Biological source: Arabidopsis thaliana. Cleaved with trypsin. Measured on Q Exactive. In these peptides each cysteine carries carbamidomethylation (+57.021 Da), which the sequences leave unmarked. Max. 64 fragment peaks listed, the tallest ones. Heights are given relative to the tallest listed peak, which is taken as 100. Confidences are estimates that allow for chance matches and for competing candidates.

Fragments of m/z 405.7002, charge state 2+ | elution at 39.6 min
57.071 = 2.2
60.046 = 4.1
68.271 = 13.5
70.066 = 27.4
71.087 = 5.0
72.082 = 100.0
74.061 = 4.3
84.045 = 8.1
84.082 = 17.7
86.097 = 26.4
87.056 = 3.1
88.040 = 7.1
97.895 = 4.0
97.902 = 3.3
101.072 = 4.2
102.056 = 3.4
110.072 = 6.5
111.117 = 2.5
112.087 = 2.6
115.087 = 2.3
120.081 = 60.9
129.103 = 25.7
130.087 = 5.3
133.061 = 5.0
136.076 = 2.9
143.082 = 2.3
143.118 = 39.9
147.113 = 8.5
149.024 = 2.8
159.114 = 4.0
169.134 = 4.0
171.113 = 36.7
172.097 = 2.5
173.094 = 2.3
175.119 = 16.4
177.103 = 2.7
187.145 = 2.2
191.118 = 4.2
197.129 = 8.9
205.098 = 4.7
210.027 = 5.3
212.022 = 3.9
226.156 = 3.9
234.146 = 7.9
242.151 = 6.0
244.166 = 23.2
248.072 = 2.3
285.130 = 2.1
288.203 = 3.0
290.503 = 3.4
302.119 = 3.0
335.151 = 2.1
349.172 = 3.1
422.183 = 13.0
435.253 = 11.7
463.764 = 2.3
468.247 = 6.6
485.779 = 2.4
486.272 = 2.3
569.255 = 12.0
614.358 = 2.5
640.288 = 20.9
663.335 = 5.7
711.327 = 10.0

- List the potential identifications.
  1. VAAFSCR (0.99)

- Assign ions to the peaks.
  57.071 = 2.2 [?]
60.046 = 4.1 [Imm-S]
68.271 = 13.5 [?]
70.066 = 27.4 [?]
71.087 = 5.0 [?]
72.082 = 100.0 [Imm-V]
74.061 = 4.3 [?]
84.045 = 8.1 [?]
84.082 = 17.7 [?]
86.097 = 26.4 [?]
87.056 = 3.1 [?]
88.040 = 7.1 [?]
97.895 = 4.0 [?]
97.902 = 3.3 [?]
101.072 = 4.2 [?]
102.056 = 3.4 [?]
110.072 = 6.5 [?]
111.117 = 2.5 [?]
112.087 = 2.6 [Imm-R-NH3]
115.087 = 2.3 [int(AA-CO)]
120.081 = 60.9 [Imm-F]
129.103 = 25.7 [?]
130.087 = 5.3 [?]
133.061 = 5.0 [?]
136.076 = 2.9 [?]
143.082 = 2.3 [int(AA)]
143.118 = 39.9 [a2]
147.113 = 8.5 [?]
149.024 = 2.8 [?]
159.114 = 4.0 [?]
169.134 = 4.0 [?]
171.113 = 36.7 [b2]
172.097 = 2.5 [?]
173.094 = 2.3 [?]
175.119 = 16.4 [y1]
177.103 = 2.7 [?]
187.145 = 2.2 [?]
191.118 = 4.2 [?]
197.129 = 8.9 [?]
205.098 = 4.7 [?]
210.027 = 5.3 [?]
212.022 = 3.9 [?]
226.156 = 3.9 [?]
234.146 = 7.9 [?]
242.151 = 6.0 [b3]
244.166 = 23.2 [?]
248.072 = 2.3 [int(SC)]
285.130 = 2.1 [y4++]
288.203 = 3.0 [?]
290.503 = 3.4 [?]
302.119 = 3.0 [?]
335.151 = 2.1 [y2]
349.172 = 3.1 [?]
422.183 = 13.0 [y3]
435.253 = 11.7 [?]
463.764 = 2.3 [?]
468.247 = 6.6 [?]
485.779 = 2.4 [?]
486.272 = 2.3 [?]
569.255 = 12.0 [y4]
614.358 = 2.5 [?]
640.288 = 20.9 [y5]
663.335 = 5.7 [?]
711.327 = 10.0 [y6]